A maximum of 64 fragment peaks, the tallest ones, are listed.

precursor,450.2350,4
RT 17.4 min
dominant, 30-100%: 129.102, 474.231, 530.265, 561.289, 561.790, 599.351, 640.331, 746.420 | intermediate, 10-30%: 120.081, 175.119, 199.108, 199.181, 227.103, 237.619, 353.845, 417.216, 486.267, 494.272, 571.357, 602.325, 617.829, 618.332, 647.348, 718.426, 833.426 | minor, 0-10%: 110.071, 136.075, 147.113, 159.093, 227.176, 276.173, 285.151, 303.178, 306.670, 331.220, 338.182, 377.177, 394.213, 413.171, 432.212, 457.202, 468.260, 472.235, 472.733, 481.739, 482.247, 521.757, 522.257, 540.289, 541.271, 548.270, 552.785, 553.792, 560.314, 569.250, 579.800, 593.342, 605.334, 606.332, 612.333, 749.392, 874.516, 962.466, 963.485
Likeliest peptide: VKDEPAVPEWSKEQR
ID confidence: near certain
Modified residues: none | Formula: C79H124N22O26 | Monoisotopic mass: 1796.9057 Da | Intensity explained: 28% | Bonds covered: 10 of 14 | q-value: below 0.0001
Peak assignments: 159.093: immonium W, 175.119: y1, 285.151: b5^2, 303.178: y2, 353.845: y8^3, 417.216: y6^2, 472.235: b4, 472.733: y7-H2O^2, 481.739: y7^2, 521.757: y8-NH3^2, 522.257: y8-NH3^2+i, 530.265: y8^2, 560.314: y4, 579.800: y9^2, 612.333: a6, 640.331: b6, 647.348: y5, 833.426: y6, 962.466: y7
Further peaks fit a co-eluting peptide: REISIFKPSDR [z=3] - 377.177: y3, 474.231: y4, 486.267: b4, 599.351: b5, 602.325: y5, 746.420: b6, 749.392: y6, 874.516: b7

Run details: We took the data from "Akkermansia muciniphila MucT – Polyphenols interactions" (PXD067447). Biological source: Akkermansia muciniphila ATCC BAA-835. Conditions of this sample: strain: MucT (ATCC BAA-835); material: cells; medium: basal medium; treatment: vehicle control; time: 12 h. The protein sample was treated with trypsin for digestion. Precursors were fragmented using HCD; instrument: Orbitrap Exploris 480.